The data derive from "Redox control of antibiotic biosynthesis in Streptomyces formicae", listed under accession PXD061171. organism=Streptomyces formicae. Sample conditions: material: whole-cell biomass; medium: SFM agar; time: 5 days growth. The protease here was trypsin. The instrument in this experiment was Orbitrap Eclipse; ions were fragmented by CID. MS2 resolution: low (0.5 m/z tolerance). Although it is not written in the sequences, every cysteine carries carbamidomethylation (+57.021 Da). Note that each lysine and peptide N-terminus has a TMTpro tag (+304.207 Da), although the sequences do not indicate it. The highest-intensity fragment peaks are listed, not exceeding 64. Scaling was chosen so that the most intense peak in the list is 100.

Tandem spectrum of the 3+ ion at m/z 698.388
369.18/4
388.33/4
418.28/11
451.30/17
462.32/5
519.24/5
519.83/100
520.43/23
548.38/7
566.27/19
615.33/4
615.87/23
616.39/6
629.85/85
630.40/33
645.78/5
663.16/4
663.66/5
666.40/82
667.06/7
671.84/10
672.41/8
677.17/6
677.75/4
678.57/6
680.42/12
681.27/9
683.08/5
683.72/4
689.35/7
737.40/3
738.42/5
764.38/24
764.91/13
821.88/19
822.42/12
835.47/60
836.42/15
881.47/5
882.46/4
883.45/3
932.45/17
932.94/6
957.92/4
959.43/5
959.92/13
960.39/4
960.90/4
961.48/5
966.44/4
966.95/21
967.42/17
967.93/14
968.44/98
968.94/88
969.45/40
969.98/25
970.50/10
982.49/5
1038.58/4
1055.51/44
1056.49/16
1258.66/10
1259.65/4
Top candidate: KWDGYPGDDK, 0.99
Modifications: only the fixed ones
Explained intensity: 39%
Cleavages seen: 7 of 9
Protein: Oligopeptide ABC transporter, periplasmic oligopeptide-binding protein OppA (KY5_5224, A0A291QF59)
Location: 229-238
Precursor neutral mass: 2092.142 Da
Annotated peaks:
418.28	y5^2
451.30	y1
462.32	b2^2
519.83	b3^2
566.27	y2
629.85	b5^2
737.40	b1
738.42	y4
764.38	b8^2
821.88	b9^2
835.47	y5
836.42	y5 isotope
1038.58	b3
1055.51	y7
1056.49	y7 isotope
1258.66	b5
1259.65	b5 isotope